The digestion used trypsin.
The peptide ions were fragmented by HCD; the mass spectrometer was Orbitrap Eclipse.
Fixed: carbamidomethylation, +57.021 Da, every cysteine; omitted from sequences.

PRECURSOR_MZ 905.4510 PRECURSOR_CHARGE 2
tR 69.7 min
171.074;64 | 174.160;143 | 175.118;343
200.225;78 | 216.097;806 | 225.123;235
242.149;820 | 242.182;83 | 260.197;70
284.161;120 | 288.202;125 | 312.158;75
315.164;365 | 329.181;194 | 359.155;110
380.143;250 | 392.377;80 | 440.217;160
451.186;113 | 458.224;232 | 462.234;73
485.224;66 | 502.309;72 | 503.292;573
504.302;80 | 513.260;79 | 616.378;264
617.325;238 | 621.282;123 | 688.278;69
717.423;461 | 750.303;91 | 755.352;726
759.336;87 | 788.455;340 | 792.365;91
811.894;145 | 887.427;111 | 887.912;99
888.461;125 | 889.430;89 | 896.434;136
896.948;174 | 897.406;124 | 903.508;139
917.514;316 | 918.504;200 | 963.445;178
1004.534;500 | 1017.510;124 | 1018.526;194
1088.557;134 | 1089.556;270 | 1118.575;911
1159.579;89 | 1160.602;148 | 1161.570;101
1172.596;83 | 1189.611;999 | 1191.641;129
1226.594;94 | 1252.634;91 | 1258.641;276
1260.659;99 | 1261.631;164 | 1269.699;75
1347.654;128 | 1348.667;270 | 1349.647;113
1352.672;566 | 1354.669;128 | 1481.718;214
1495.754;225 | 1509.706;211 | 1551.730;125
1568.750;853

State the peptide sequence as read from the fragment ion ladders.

Precursor neutral mass is 1808.887 Da (m/z 905.4510, charge state 2+).

Reading the y ions from the C-terminus, with water plus a proton (19.018) as the start:
y1 175.118: +156.100 = R
y2 288.202: +113.084 = L/I
y4 503.292: +215.090 = a gap that may be N + T, or Q + S (this step gives no order)
y5 616.378: +113.086 = L/I
y6 717.423: +101.045 = T
y7 788.455: +71.032 = A
y9 1004.534: +216.079 = a gap that may be D + T, or E + S (this step gives no order)
y10 1118.575: +114.041 = N
y11 1189.611: +71.036 = A
y12 1352.672: +163.061 = Y
y13 1481.718: +129.046 = E
y14 1568.750: +87.032 = S
What remains between the final y ion and the whole peptide (MH+)? 241.14 = a gap that may be L/I + Q (this step gives no order)

b series, reading in from the N-terminus, initial value a proton (1.007):
b2 242.149: +241.142 = a gap that may be L/I + Q (this step gives no order)
b3 329.181: +87.032 = S
b4 458.224: +129.043 = E
b5 621.282: +163.058 = Y

From these steps alone: [gap 241.142]SEYAN[gap 216.079]ATL[gap 215.090]LR. Read L as L or I.

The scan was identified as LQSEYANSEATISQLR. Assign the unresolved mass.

241.142 Da is LQ, whose residues add up to 241.143.
216.079 Da is SE, whose residues add up to 216.075.
215.090 Da is SQ, whose residues add up to 215.091.
The whole peptide comes to 1808.890 Da, against 1808.887 measured.

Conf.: 0.99
Assigned peaks: y1 at 175.118; internal QS at 216.097; b2-NH3 at 225.123; b2 at 242.149; y2 at 288.202; b3-NH3 at 312.158; b3 at 329.181; internal SEY at 380.143; b4-H2O at 440.217; b4 at 458.224; y4 at 503.292; y5 at 616.378; b5 at 621.282; y6 at 717.423; y7 at 788.455; y9 at 1004.534; y10 at 1118.575; y11-NH3 at 1172.596; y11 at 1189.611; y12 at 1352.672; y13 at 1481.718; y14-NH3 at 1551.730; y14 at 1568.750